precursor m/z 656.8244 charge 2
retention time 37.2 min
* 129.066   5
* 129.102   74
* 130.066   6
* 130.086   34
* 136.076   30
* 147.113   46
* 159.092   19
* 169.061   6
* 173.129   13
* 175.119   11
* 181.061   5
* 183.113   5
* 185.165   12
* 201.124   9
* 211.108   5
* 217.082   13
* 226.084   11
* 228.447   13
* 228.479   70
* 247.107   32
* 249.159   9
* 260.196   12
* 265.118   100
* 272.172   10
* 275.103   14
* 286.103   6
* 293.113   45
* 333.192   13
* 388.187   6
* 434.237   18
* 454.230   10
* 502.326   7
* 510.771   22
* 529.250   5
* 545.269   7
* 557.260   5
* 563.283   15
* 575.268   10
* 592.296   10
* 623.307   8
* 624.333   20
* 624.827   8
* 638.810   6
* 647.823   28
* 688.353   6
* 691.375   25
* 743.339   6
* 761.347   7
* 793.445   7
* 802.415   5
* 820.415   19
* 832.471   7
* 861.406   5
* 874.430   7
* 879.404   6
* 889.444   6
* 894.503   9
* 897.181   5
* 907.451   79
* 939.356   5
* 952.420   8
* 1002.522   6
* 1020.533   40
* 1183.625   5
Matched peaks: 147.113 y1 | 333.192 y2 | 434.237 y3 | 563.283 y4 | 691.375 y5 | 820.415 y6 | 907.451 y7 | 454.230 y7^2 | 1020.533 y8 | 510.771 y8^2 | 592.296 y9^2 | 293.113 b2 | 879.404 b7 | 129.102 y1-H2O | 130.086 y1-NH3 | 545.269 y4-H2O | 802.415 y6-H2O | 889.444 y7-H2O | 1002.522 y8-H2O | 275.103 b2-H2O | 388.187 b3-H2O | 861.406 b7-H2O | 575.268 b9-NH3^2 | 265.118 a2 | 647.823 prec-H2O^2 | 173.129 LS-CO internal | 183.113 LS-H2O internal | 201.124 LS internal | 217.082 SE internal | 136.076 Y immonium | 159.092 W immonium
Call: EYLSEKETWK
Confidence: 0.99
Modifications: none
Elemental formula: C60H89N13O20
Monoisotopic mass: 1311.6347 Da
Precursor error: -0.3 ppm
Species: Homo sapiens
Precursor neutral mass: 1311.634 Da
Order not fixed by the main ion series: none

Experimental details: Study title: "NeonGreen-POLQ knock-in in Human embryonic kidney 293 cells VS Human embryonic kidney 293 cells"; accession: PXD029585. organism=Homo sapiens. Sample details: strain: HEK-293T; material: nuclear extract; extract: mNeonGreen-Trap immunoprecipitation. Protease used: trypsin. Acquired on Orbitrap Exploris 480 with HCD.